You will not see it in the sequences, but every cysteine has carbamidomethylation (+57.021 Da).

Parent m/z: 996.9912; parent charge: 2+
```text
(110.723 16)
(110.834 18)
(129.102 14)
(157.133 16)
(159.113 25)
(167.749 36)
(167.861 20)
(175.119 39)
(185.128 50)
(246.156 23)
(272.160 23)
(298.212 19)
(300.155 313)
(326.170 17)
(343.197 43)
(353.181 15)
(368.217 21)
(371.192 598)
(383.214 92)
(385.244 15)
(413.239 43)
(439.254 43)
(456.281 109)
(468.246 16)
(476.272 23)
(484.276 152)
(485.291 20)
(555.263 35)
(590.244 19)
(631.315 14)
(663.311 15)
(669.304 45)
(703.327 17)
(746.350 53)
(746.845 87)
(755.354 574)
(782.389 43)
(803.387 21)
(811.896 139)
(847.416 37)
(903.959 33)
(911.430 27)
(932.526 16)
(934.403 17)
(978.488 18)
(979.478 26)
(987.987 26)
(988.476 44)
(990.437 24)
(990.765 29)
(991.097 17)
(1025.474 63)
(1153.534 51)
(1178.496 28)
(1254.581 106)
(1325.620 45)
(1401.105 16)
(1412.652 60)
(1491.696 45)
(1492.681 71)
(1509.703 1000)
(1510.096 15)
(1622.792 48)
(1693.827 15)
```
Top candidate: ADIALPSATQNELNGDHAR (confidence 99%)
Modified residues: none
Monoisotopic mass: 1991.9661 Da
Matched intensity: 89%
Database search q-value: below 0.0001
Observed mass: 1991.968 Da
Residues the ladder does not order: A1-D2, G15-D16
Peak identities:
```text
(110.723 16) unassigned
(110.834 18) unassigned
(129.102 14) unassigned
(157.133 16) int(IA-CO)
(159.113 25) unassigned
(167.749 36) unassigned
(167.861 20) unassigned
(175.119 39) y1
(185.128 50) int(IA)
(246.156 23) y2
(272.160 23) a3
(298.212 19) int(IAL)
(300.155 313) b3
(326.170 17) unassigned
(343.197 43) a4
(353.181 15) b4-H2O
(368.217 21) unassigned
(371.192 598) b4
(383.214 92) y3
(385.244 15) unassigned
(413.239 43) int(DIAL)
(439.254 43) unassigned
(456.281 109) a5
(468.246 16) unassigned
(476.272 23) unassigned
(484.276 152) b5
(485.291 20) unassigned
(555.263 35) y5
(590.244 19) unassigned
(631.315 14) unassigned
(663.311 15) y12(2+)
(669.304 45) y6
(703.327 17) unassigned
(746.350 53) y14-H2O(2+)
(746.845 87) y14-NH3(2+)
(755.354 574) y14(2+)
(782.389 43) y7
(803.387 21) y15-NH3(2+)
(811.896 139) y15(2+)
(847.416 37) y16(2+)
(903.959 33) y17(2+)
(911.430 27) y8
(932.526 16) unassigned
(934.403 17) unassigned
(978.488 18) unassigned
(979.478 26) unassigned
(987.987 26) precursor-H2O(2+)
(988.476 44) precursor-NH3(2+)
(990.437 24) unassigned
(990.765 29) unassigned
(991.097 17) unassigned
(1025.474 63) y9
(1153.534 51) y10
(1178.496 28) unassigned
(1254.581 106) y11
(1325.620 45) y12
(1401.105 16) unassigned
(1412.652 60) y13
(1491.696 45) y14-H2O
(1492.681 71) y14-NH3
(1509.703 1000) y14
(1510.096 15) unassigned
(1622.792 48) y15
(1693.827 15) y16
```

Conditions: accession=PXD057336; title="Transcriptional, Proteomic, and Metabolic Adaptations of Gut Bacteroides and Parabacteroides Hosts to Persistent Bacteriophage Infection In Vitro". The enzyme used for digestion was trypsin. Measured on Orbitrap Exploris 480 (HCD).